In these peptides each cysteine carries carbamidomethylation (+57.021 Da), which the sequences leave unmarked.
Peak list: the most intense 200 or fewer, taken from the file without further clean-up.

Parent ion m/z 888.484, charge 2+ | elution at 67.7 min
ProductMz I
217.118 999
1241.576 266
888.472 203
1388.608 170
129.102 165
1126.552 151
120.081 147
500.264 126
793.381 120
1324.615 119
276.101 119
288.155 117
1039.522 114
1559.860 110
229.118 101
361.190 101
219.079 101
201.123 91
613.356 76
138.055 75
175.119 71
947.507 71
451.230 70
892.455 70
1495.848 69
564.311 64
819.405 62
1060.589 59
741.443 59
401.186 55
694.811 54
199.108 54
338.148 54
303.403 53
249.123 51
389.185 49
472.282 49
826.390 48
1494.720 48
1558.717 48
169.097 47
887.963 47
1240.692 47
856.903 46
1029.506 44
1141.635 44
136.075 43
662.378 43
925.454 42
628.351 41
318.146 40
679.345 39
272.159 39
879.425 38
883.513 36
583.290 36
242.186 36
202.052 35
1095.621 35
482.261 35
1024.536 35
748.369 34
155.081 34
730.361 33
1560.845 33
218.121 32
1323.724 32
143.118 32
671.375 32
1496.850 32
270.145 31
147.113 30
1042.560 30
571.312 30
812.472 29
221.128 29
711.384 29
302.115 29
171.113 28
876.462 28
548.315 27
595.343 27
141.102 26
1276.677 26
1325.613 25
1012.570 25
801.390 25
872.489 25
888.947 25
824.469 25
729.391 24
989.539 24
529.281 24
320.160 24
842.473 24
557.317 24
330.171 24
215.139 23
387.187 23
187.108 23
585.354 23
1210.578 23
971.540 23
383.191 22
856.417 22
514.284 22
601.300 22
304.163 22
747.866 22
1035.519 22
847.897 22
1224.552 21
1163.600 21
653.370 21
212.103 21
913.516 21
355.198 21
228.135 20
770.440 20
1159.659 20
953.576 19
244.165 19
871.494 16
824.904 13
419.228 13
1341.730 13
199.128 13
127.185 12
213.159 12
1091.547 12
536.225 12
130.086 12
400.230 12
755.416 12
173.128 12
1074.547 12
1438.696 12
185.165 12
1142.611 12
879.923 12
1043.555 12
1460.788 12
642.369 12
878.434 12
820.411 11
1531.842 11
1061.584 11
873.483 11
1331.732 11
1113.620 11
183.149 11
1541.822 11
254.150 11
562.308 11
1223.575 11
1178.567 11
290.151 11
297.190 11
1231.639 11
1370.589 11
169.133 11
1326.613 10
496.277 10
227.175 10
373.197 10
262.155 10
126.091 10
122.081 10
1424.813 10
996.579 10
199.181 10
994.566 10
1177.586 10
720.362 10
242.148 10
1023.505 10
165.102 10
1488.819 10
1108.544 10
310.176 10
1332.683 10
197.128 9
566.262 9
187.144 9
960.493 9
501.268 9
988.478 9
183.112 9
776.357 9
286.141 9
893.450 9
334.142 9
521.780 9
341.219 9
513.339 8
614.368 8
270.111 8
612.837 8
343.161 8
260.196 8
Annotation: 120.081 -> Imm-F, 199.108 -> y2-H2O+, 201.123 -> a2+, 217.118 -> y2+, 218.121 -> y2+ M+1, 229.118 -> b2+, 254.150 -> int. TGI-H2O, 270.145 -> y3-H2O+, 272.159 -> int. TGI, 288.155 -> y3+, 302.115 -> int. PGM(+15.99), 320.160 -> int. TFA, 330.171 -> b3+, 387.187 -> b4+, 401.186 -> int. PGM(+15.99)V, 419.228 -> int. VTFA, 482.261 -> b5-H2O+, 500.264 -> b5+, 501.268 -> b5+ M+1, 521.780 -> b10++, 562.308 -> b11-H2O++, 571.312 -> b11++, 595.343 -> b6-H2O+, 601.300 -> int. PGM(+15.99)VVT, 613.356 -> b6+, 662.378 -> b13-H2O++, 671.375 -> b13++, 741.443 -> b7+, 1024.536 -> b10-H2O+, 1035.519 -> y10+, 1042.560 -> b10+, 1043.555 -> b10+ M+1, 1141.635 -> b11+, 1163.600 -> y11+, 1240.692 -> b12+, 1276.677 -> y12+, 1323.724 -> b13-H2O+, 1341.730 -> b13+, 1424.813 -> b14-CH4SO+, 1488.819 -> b14+, 1495.848 -> b15-CH4SO+, 1496.850 -> b15-CH4SO+ M+1, 1541.822 -> b15-H2O+, 1559.860 -> b15+
Potential peptides:
- VETGILKPGM(+15.99)VVTFAPT 70%
- VETGILKP(+15.99)GMVVTFAPT 30%
The doubt is over which residue is modified.
Neutral mass: 1774.953 Da

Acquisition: The digest was prepared with trypsin. Fragmentation | HCD.